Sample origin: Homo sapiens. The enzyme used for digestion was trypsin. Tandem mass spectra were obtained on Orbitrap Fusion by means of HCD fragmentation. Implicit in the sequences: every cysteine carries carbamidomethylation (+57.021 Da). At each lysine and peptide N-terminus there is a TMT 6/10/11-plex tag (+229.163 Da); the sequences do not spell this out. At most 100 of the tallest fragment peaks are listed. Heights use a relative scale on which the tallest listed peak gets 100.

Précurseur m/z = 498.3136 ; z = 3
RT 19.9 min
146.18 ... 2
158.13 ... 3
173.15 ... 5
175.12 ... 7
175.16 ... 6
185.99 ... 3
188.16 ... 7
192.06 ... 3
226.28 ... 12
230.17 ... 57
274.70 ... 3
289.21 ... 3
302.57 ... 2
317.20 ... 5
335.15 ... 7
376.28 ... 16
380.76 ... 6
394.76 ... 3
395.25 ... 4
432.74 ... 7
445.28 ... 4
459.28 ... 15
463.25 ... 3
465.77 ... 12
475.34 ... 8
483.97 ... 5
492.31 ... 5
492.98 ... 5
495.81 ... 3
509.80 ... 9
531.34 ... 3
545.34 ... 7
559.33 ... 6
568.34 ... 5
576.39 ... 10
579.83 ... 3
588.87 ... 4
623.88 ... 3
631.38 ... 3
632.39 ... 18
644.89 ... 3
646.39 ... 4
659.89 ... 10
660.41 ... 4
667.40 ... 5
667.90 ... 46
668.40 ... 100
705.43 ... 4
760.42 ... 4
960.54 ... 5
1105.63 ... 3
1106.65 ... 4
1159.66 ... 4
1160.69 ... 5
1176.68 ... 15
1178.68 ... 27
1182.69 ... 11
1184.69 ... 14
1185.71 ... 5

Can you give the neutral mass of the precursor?
Take the m/z, subtract 1.00728, multiply what remains by 3, and you get 1491.919 Da.

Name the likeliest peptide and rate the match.
1) SNKETVK	very strong

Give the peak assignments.
ion	m/z
tag ion	230.17
a(1)	289.21
b(1)	317.20
y(1)	376.28
b(3)^2+	394.76
b(4)^2+	459.28
y(2)	475.34
prec-H2O^3+	492.31
b(5)^2+	509.80
b(6)^2+	559.33
y(3)	576.39
y(6)^2+	588.87
y(4)	705.43

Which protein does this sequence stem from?
Pyrroline-5-carboxylate reductase 2 (PYCR2, Q96C36), residues 55 to 61.

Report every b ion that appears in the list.
b1, b3, b4, b5 and b6.

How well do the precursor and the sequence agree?
A theoretical m/z of 498.3149 puts the error at -2.6 ppm.

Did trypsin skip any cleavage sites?
The chain stayed uncut after K3, which makes 1.